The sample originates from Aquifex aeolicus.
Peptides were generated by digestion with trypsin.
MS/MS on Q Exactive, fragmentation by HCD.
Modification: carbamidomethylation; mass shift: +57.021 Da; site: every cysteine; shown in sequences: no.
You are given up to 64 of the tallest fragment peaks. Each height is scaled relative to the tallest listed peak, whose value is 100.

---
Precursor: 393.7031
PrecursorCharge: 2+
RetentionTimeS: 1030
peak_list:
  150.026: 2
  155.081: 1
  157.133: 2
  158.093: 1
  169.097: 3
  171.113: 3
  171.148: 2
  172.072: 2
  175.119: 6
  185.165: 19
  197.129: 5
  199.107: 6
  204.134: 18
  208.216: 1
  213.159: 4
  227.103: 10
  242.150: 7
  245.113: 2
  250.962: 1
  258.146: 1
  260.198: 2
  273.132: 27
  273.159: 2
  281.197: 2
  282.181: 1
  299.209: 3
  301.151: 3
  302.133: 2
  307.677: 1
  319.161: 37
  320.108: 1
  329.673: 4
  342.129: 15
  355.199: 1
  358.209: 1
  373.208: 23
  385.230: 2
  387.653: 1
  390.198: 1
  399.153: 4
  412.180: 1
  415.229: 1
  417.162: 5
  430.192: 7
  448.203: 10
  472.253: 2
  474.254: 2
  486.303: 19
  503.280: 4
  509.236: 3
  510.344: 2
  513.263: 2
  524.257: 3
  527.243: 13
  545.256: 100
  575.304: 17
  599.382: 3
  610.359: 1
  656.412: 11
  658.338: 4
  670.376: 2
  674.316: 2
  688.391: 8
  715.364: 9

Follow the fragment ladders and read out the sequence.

Precursor (2+) at m/z 393.7031: neutral mass 785.392 Da.

y ladder (C-terminus first), start = water + proton (19.018):
y2 204.134: +185.116 = tentatively G + K, order unknown
y3 319.161: +115.027 = a gap consistent with D
y4 448.203: +129.042 = E
y5 545.256: +97.053 = P
y6 658.338: +113.082 = L/I
y7 715.364: +57.026 = G
Taking the last y ion from MH+ leaves 71.03 = A

Together the steps give AGLPE(115.027 Da)(185.116 Da), with each open stretch written as its mass. L = Leu or Ile.

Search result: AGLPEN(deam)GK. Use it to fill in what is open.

115.027: N(deam), 115.027 by calculation
185.116: GK, 185.116 by calculation
Whole peptide: calculated 785.392 Da, measured 785.392.

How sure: 0.99
Interpreted peaks: {"204.134": "y2", "319.161": "y3", "448.203": "y4", "545.256": "y5", "273.132": "y5(2+)", "658.338": "y6", "329.673": "y6(2+)", "715.364": "y7", "242.150": "b3", "301.151": "y3-H2O", "302.133": "y3-NH3", "430.192": "y4-H2O", "527.243": "y5-H2O", "171.113": "internal GL", "199.107": "internal PE-CO", "227.103": "internal PE", "342.129": "internal PEN(deam)", "399.153": "internal PEN(deam)G"}